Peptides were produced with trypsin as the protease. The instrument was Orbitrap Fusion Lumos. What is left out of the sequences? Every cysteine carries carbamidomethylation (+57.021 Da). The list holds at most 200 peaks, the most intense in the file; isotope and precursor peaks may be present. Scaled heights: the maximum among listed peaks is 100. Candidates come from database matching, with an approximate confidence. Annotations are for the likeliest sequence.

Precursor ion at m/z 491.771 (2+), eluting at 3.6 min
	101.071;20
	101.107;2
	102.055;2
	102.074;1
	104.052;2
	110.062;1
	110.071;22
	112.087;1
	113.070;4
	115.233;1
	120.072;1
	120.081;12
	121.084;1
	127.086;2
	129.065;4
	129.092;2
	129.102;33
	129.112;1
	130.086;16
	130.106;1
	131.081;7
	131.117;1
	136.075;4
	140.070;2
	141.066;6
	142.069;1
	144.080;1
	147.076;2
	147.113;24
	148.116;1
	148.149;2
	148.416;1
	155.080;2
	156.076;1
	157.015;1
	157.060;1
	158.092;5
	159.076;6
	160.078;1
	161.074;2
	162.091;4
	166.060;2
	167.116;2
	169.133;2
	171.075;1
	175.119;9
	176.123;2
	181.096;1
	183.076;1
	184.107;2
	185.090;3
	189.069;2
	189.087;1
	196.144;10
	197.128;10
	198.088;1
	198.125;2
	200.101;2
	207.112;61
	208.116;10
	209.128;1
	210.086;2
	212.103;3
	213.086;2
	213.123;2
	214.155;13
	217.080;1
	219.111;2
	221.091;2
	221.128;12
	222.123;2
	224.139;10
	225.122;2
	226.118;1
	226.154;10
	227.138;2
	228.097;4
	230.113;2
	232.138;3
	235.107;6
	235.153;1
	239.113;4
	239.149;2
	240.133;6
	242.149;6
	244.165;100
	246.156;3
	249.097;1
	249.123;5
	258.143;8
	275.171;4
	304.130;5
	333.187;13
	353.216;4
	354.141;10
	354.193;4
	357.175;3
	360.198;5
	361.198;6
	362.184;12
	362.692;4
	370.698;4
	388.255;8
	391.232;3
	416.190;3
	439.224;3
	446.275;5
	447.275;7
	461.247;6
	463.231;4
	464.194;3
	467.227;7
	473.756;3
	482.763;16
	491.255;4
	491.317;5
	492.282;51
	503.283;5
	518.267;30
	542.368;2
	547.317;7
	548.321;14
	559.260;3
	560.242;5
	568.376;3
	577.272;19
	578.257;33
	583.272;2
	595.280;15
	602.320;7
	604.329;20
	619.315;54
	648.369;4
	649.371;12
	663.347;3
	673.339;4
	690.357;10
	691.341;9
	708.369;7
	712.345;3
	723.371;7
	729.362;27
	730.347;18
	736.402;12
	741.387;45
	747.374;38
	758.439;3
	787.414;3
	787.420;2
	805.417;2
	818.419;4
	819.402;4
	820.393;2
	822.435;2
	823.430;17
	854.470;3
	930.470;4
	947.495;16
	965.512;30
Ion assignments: 147.113 y1, 275.171 y2, 388.255 y3, 503.283 y4, 604.329 y5, 741.387 y6, 854.470 y7, 242.149 b2, 595.280 b5, 708.369 b6, 129.102 y1-H2O, 130.086 y1-NH3, 258.143 y2-NH3, 723.371 y6-H2O, 224.139 b2-H2O, 225.122 b2-NH3, 361.198 b3-H2O, 362.184 b3-NH3, 463.231 b4-NH3, 577.272 b5-H2O, 578.257 b5-NH3, 690.357 b6-H2O, 691.341 b6-NH3, 818.419 b7-H2O, 819.402 b7-NH3, 101.071 a1, 214.155 a2, 482.763 parent-H2O++, 354.141 internal HTD, 357.175 internal DLQ, 467.227 internal LHTD, 101.107 imm. K, 110.071 imm. H, 102.074 a1 M+1, 130.106 y1-H2O M+1, 148.116 y1 M+1
Best hit: QLHTDLQK
Confidence: very strong
Chemical formula: C42H71N13O14
Theoretical neutral mass: 981.5243 Da
Backbone bonds with an ion: 7 of 7
Measured neutral mass: 981.527 Da
Stretches of unproven order: none